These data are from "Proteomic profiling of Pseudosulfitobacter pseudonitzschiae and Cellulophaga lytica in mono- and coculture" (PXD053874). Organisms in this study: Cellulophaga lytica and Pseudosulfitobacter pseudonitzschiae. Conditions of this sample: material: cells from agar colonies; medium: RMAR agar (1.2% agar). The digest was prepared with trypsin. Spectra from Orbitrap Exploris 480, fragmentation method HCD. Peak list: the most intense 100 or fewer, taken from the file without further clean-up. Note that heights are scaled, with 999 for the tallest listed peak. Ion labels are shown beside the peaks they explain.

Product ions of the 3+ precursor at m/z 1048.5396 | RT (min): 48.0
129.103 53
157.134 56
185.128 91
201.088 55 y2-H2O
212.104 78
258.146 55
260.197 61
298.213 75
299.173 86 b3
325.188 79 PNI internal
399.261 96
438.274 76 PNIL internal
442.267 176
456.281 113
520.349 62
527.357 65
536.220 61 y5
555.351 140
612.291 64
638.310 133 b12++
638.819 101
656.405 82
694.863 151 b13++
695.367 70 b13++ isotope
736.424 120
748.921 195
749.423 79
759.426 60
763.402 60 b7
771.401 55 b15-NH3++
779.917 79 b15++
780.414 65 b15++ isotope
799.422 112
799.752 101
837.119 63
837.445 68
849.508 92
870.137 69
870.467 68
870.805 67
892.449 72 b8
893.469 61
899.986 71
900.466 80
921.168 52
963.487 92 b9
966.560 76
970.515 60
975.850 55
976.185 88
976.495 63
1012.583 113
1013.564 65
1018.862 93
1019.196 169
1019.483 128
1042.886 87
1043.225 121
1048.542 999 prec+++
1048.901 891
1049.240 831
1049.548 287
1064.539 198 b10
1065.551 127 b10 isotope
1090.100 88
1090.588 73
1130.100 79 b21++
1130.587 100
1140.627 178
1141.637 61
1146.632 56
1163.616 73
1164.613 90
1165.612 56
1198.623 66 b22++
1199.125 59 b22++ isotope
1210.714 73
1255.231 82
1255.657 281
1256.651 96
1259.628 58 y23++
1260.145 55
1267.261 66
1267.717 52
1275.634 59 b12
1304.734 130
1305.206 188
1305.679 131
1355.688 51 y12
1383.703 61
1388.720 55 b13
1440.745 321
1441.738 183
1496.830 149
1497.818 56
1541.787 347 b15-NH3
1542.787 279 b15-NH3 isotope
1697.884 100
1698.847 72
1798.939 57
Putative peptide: IGQVVEHEATPNILGMVNKVEHLVSTEEA, 0.99
Mass error: +0.0 ppm | Bond coverage: 13 of 28 | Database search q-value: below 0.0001 | Taxon: Cellulophaga lytica | Order taken from the database: I1-Q3, V4-E6, P11-N12, L14-G15, M16-V17, N18-E21, L23-V24, S25-A29